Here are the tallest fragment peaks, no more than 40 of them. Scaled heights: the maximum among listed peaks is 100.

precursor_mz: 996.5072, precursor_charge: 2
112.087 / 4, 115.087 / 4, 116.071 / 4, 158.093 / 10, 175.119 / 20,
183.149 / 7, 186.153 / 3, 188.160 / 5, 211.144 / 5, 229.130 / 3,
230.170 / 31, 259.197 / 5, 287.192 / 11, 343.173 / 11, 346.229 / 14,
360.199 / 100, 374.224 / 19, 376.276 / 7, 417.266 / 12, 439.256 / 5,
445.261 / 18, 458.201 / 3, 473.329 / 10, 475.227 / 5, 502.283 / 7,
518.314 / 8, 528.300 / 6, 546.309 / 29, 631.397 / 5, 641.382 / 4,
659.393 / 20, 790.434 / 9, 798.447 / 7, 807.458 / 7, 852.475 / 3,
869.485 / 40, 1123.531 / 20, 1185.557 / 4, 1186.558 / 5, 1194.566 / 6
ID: (+229.16)-GSATLMW(+31.99)DAPLLDGGAR 90%
Mods: a TMT 6/10/11-plex tag on the N-terminus and dioxidation on W7; Molecular formula: C83[13C]4H139N22[15N]O28S; Monoisotopic mass: 1990.9985 Da; Bonds covered: 11 of 16; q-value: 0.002; Organism: Mus musculus; Measured neutral mass: 1991.000 Da
Fragment annotation:
m/z 112.09: immonium R-NH3
m/z 158.09: y1-NH3
m/z 175.12: y1
m/z 183.15: PL-CO internal
m/z 211.14: PL internal
m/z 229.13: y2-NH3
m/z 230.17: cleaved tag
m/z 259.20: a1
m/z 287.19: b1
m/z 343.17: y4-NH3
m/z 346.23: a2
m/z 360.20: y4
m/z 374.22: b2
m/z 417.27: a3
m/z 439.26: PLLD internal
m/z 445.26: b3
m/z 458.20: y5-NH3
m/z 475.23: y5
m/z 518.31: a4
m/z 528.30: b4-H2O
m/z 546.31: b4
m/z 631.40: a5
m/z 641.38: b5-H2O
m/z 659.39: b5
m/z 790.43: b6
m/z 798.45: y8
m/z 869.49: y9
m/z 1123.53: b8
m/z 1185.56: y11-NH3
m/z 1186.56: y11-NH3 isotope
m/z 1194.57: b9

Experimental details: The sample was taken from Mus musculus. Experimental condition: strain: C57BL/6 background; material: tibialis anterior muscle; health: mixed: healthy and Duchenne muscular dystrophy models; multiplexed genotypes: wild type, mdx, mdx52 (3 mice each); fraction: IEF fraction 27. The peptides come from proteins digested with trypsin. The instrument was Q Exactive, and the fragmentation method was HCD.